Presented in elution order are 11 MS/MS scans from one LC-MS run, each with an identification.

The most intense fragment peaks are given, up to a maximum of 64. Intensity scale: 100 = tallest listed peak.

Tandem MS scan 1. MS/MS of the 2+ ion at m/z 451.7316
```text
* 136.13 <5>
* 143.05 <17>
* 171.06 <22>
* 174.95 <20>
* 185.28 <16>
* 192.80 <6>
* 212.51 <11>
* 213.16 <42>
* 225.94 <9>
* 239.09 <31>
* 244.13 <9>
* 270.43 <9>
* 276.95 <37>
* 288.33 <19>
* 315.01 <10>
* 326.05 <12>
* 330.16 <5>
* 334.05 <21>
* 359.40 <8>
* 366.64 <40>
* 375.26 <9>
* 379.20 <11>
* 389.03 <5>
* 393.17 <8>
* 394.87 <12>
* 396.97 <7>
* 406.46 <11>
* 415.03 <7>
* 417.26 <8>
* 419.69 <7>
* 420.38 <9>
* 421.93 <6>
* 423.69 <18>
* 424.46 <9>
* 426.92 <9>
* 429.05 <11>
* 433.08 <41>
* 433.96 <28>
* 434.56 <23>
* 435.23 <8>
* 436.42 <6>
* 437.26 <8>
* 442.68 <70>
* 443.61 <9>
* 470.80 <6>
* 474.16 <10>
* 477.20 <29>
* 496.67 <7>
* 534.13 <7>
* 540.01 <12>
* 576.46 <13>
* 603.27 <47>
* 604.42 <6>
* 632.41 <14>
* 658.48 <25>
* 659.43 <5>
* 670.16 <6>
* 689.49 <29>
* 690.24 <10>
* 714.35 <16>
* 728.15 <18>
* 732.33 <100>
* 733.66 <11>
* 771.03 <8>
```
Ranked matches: {"GLEEDAIR": 0.99}
Peak identities:
ion	m/z
y1	174.95
y2	288.33
y3	359.40
y4	474.16
y5	603.27
y6	732.33
y6^2	366.64
b2	171.06
b4	429.05
b7	728.15
y6-H2O	714.35
a2	143.05
precursor-H2O^2	442.68
y5 13C	604.42

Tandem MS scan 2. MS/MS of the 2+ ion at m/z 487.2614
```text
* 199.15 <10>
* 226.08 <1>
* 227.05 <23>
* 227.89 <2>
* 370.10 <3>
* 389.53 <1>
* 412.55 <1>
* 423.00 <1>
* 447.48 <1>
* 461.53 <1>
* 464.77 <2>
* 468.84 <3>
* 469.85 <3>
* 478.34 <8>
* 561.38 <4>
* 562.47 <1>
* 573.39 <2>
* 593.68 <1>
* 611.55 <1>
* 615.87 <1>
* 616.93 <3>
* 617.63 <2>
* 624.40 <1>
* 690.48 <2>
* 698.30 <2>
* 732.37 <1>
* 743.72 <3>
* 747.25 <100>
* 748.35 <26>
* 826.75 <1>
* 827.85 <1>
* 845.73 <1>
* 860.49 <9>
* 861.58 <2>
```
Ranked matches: {"ILGEGDLEK": 0.99}
Peak identities:
ion	m/z
y5	561.38
y6	690.48
y7	747.25
y8	860.49
b2	227.05
a2	199.15
precursor-H2O^2	478.34
y5 13C	562.47
y7 13C	748.35
y8 13C	861.58

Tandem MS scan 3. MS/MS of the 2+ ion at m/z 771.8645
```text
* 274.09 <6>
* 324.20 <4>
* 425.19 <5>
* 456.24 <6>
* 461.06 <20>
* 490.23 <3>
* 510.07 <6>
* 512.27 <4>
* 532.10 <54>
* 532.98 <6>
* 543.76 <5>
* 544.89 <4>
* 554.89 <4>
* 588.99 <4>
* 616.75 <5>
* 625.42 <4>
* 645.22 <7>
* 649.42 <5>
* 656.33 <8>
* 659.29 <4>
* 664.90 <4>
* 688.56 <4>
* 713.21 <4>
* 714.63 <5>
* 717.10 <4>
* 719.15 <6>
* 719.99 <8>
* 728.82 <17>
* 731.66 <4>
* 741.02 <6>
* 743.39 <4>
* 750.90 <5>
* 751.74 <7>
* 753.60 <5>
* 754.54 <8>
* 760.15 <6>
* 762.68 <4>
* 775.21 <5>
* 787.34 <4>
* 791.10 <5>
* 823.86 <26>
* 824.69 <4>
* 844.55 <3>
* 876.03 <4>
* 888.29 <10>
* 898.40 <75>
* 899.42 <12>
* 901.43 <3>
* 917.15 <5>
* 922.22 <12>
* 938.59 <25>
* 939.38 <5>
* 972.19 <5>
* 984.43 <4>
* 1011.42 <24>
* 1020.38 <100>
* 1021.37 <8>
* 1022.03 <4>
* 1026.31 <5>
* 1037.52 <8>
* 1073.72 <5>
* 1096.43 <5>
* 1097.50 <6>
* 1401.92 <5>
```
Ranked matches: {"(pyro)-QDYAAIPIC(pam)HETK": 0.90}
Peak identities:
ion	m/z
y7	898.40
y8	1011.42
b4	461.06
b5	532.10
b6	645.22
b5 13C	532.98
y7 13C	899.42

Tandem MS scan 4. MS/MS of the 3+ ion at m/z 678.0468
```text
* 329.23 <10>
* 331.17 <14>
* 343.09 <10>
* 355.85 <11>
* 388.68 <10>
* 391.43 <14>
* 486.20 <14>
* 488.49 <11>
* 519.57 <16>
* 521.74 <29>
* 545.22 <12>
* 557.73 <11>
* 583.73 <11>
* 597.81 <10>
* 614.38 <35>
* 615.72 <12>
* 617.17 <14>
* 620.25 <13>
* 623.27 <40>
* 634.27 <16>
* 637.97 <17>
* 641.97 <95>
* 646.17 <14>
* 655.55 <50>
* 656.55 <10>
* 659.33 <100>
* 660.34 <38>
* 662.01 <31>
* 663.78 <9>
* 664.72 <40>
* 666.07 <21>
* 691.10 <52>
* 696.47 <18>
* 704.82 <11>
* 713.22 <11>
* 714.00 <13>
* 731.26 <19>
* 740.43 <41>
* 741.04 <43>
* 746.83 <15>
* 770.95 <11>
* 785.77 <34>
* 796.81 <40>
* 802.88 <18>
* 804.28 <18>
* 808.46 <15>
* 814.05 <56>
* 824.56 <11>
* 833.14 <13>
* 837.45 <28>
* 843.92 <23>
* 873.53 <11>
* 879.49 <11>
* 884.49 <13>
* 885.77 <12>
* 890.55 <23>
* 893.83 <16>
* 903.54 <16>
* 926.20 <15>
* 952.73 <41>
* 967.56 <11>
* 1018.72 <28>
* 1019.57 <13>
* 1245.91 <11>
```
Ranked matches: {"KVNVPSYLIKEGDTIEVK": 0.90}
Peak identities:
ion	m/z
y4	488.49
y8	890.55
y9	1018.72
y11^2	623.27
y14^2	796.81
y17^2	952.73
b12^2	664.72
b8-NH3	884.49
a8 or y8-NH3	873.53
y9 13C	1019.57

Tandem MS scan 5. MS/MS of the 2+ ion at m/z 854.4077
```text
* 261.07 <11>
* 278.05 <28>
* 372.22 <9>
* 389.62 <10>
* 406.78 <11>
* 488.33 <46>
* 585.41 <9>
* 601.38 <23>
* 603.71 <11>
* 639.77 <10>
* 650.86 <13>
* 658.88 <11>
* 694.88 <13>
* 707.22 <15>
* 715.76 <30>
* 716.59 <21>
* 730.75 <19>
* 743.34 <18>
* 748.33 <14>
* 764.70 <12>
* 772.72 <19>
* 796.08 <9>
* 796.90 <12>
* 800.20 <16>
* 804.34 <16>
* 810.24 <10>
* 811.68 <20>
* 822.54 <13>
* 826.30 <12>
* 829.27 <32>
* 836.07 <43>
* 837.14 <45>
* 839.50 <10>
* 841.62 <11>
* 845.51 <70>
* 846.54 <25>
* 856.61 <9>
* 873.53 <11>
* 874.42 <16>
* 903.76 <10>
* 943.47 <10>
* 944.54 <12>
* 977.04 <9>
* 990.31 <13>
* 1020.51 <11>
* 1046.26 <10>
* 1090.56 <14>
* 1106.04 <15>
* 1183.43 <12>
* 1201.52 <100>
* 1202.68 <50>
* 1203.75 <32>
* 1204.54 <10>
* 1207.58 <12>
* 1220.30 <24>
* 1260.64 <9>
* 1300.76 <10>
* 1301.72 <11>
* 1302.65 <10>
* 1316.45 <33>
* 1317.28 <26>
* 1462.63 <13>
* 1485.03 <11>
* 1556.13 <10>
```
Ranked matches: {"YNNPEFNDLINQAR": 0.99}
Peak identities:
ion	m/z
y4	488.33
y5	601.38
y7	829.27
y8	943.47
y9	1090.56
y11	1316.45
y11^2	658.88
y12^2	715.76
y13^2	772.72
b2	278.05
b10	1220.30
b12	1462.63
b2-NH3	261.07
b6-NH3	748.33
precursor-H2O^2	845.51
y11 13C	1317.28

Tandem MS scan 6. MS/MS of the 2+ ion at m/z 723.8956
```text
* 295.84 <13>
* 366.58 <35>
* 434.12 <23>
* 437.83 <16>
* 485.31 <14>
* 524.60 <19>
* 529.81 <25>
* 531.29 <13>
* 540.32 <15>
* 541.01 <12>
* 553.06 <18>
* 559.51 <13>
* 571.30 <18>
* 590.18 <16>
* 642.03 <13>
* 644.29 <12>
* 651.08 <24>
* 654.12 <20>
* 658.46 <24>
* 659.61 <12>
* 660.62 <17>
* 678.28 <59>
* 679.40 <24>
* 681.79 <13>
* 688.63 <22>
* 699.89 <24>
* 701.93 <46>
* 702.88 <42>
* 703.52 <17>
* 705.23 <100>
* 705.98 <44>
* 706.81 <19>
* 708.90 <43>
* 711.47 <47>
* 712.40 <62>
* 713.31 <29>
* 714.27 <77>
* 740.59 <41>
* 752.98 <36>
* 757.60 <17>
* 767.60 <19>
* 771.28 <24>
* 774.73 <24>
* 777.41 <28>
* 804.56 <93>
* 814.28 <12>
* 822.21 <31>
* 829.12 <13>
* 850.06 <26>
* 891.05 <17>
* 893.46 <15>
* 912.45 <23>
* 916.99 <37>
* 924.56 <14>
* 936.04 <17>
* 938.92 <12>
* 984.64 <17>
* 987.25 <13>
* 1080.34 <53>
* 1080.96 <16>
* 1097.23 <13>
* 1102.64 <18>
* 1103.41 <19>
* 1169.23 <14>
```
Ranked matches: {"(pyro)-QALAYITKDDVVK": 0.90}
Peak identities:
ion	m/z
y7	804.56
y9	1080.34
b3	295.84
b9	987.25

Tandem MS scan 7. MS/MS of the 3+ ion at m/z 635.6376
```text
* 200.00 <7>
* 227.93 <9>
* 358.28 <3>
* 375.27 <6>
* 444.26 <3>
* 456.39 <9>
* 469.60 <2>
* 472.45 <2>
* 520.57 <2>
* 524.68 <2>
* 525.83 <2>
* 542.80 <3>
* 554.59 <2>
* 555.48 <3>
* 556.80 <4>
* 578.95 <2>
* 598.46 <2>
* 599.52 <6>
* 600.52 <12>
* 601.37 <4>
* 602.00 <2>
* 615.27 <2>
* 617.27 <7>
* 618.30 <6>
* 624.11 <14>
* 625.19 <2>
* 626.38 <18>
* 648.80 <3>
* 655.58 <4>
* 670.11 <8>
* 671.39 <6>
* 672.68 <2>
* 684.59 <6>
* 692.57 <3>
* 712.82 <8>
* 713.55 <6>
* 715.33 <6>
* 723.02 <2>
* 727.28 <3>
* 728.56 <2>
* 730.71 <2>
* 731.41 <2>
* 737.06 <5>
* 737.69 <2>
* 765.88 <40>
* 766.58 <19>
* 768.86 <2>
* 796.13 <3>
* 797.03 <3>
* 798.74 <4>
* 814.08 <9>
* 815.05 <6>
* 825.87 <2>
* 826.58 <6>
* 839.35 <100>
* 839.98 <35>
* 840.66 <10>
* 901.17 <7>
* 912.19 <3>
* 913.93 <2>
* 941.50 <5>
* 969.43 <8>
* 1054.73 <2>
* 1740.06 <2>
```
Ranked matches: {"NLFYSDDLEYDKINR": 0.90}
Peak identities:
ion	m/z
y11^2	684.59
y12^2	765.88
y13^2	839.35
b2	227.93
b3	375.27
b3-NH3	358.28
a2	200.00

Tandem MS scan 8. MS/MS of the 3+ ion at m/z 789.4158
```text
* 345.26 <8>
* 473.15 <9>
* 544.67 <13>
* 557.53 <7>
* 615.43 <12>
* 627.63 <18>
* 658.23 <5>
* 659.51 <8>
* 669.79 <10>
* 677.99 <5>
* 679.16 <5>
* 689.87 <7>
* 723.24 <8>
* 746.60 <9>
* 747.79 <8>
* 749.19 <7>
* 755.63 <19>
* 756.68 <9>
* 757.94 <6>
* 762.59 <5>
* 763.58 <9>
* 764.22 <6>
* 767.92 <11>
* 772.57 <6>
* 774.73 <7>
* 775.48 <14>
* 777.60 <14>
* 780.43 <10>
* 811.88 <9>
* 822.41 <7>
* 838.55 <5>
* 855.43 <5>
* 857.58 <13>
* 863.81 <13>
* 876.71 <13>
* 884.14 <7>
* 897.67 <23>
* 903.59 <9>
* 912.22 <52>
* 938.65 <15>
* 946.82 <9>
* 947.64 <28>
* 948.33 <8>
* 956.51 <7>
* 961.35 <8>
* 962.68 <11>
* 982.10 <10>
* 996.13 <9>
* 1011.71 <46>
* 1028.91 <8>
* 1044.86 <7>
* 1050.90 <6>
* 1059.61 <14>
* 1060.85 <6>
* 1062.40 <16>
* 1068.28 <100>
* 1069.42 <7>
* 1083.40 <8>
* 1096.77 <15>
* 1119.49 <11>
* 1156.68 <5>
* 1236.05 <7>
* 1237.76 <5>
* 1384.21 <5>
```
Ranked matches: {"DITENPKNLNIQELEAAQLGR": 0.99}
Peak identities:
ion	m/z
y3	345.26
y4	473.15
y6	615.43
y8	857.58
y16^2	897.67
b13^2	755.63
b14^2	811.88
b15^2	876.71
b16^2	912.22
b17^2	947.64
b18^2	1011.71
b19^2	1068.28
b20^2	1096.77
b7-H2O	780.43
b13-H2O^2	746.60
b17-H2O^2	938.65

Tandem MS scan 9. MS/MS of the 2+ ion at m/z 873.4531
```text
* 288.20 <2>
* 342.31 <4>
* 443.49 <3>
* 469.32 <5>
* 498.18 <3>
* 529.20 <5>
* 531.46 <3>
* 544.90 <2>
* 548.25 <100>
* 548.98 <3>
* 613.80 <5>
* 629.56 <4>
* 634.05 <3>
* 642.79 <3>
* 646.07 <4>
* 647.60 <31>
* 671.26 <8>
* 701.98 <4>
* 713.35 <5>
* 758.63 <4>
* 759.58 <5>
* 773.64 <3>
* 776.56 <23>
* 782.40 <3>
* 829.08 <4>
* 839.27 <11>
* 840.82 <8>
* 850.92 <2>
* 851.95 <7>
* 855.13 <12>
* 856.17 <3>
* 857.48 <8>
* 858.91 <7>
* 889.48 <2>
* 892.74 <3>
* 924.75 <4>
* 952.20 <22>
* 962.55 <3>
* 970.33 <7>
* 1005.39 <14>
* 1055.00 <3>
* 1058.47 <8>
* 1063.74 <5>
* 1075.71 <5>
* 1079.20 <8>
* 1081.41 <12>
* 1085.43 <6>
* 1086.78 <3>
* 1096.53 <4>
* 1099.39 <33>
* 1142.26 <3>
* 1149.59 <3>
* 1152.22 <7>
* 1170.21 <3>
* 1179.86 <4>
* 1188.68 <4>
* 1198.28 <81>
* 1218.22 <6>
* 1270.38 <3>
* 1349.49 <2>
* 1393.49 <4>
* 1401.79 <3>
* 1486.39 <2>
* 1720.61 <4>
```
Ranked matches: {"EALDELDALEVPYIR": 0.99}
Peak identities:
ion	m/z
y2	288.20
y4	548.25
y5	647.60
y6	776.56
y7	889.48
y9	1075.71
y10	1188.68
b6	671.26
b8	857.48
b9	970.33
b10	1099.39
b11	1198.28
y9-NH3	1058.47
b8-H2O	839.27
b9-H2O	952.20
b10-H2O	1081.41

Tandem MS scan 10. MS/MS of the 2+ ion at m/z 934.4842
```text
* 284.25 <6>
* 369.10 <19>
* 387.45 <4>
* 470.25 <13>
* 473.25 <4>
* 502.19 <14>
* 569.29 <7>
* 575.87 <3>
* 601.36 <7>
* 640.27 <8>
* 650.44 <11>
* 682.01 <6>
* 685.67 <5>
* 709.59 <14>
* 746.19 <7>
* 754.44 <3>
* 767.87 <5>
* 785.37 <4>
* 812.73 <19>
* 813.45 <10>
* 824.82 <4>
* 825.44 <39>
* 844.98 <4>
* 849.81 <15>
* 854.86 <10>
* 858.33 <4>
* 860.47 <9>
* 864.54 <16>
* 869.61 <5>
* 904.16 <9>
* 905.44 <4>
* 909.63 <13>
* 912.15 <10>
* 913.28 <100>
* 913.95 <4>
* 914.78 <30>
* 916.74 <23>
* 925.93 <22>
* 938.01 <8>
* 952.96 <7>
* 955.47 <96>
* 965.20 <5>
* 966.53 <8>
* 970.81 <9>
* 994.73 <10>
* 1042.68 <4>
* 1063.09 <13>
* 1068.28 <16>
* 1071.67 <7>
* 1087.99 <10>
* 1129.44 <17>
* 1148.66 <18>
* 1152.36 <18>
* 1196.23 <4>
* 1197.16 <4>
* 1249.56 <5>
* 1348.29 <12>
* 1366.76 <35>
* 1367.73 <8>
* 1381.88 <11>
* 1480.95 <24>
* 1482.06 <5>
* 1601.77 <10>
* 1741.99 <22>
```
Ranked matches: {"WKEIQDIPWAVDPASI": 0.99}
Peak identities:
ion	m/z
y5	502.19
y6	601.36
y8	858.33
y9	955.47
y10	1068.28
b7	913.28
b11	1366.76
b14^2	825.44
y4-H2O	369.10
b10-H2O	1249.56
b11 13C	1367.73

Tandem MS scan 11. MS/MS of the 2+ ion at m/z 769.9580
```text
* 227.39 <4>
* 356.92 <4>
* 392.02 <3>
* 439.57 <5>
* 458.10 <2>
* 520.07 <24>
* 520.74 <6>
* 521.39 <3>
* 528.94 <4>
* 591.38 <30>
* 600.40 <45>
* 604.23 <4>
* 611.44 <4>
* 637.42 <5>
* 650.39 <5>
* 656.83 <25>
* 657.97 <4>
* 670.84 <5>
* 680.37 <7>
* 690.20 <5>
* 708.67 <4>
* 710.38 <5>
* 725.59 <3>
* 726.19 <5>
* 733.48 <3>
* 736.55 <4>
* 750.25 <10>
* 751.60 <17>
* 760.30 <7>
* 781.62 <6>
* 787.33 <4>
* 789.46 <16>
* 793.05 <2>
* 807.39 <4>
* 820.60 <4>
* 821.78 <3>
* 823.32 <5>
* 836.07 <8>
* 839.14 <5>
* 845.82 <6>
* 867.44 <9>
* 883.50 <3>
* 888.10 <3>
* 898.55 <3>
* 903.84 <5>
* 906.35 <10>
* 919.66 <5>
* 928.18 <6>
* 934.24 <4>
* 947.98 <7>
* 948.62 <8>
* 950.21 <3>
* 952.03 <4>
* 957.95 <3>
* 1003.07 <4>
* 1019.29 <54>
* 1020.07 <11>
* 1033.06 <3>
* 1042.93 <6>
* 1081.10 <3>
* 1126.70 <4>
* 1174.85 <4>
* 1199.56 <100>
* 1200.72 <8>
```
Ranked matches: {"LLLPVDVVVAPEFK": 0.99}
Peak identities:
ion	m/z
y4	520.07
y5	591.38
y6	690.20
y7	789.46
y11	1199.56
y11^2	600.40
y12^2	656.83
b7	750.25
b9	948.62
b10	1019.29
y11 13C	1200.72

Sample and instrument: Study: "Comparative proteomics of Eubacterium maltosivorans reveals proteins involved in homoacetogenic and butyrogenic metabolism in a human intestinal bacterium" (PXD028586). Organism: Eubacterium maltosivorans. The sample: material: cells; time: late exponential phase. Digestion protease: trypsin. Fragmentation was carried out by CID, with LTQ Orbitrap as the instrument. Fragment tolerance: 0.5 m/z.